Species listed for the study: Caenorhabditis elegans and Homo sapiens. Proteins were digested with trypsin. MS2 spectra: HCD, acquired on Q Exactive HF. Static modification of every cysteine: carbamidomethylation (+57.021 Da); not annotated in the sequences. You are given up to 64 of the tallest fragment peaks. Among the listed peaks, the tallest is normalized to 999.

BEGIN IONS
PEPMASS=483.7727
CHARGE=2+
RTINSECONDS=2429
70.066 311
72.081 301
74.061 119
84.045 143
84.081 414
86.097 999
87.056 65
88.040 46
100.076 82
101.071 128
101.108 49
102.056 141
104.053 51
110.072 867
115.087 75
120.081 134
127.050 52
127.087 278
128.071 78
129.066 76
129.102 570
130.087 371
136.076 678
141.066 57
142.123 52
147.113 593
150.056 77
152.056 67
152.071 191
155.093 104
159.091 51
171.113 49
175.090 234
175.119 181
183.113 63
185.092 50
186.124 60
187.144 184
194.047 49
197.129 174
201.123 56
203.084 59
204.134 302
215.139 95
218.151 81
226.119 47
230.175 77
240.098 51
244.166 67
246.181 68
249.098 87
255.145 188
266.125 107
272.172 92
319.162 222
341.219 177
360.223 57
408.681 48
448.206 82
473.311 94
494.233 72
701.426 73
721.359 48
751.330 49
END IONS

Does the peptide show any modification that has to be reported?
No modifications to list.

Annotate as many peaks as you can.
[(147.11, "y1 +K"), (246.18, "y2 +V"), (360.22, "y4 +GG"), (473.31, "y5 +I"), (701.43, "y7 +ID"), (266.13, "b2 +HQ"), (494.23, "b4 +ID"), (721.36, "b7 +IGG"), (129.10, "y1-H2O"), (130.09, "y1-NH3"), (249.10, "b2-NH3"), (72.08, "imm V"), (84.05, "imm Q-NH3"), (84.08, "imm K-NH3"), (86.10, "imm L/I"), (88.04, "imm D"), (101.07, "imm Q"), (101.11, "imm K"), (110.07, "imm H")]

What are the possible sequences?
1) HQIDIGGVK | 99%

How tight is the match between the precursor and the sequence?
Calculated m/z 483.7720 implies an error of +1.5 ppm.

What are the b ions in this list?
b2, b4 and b7.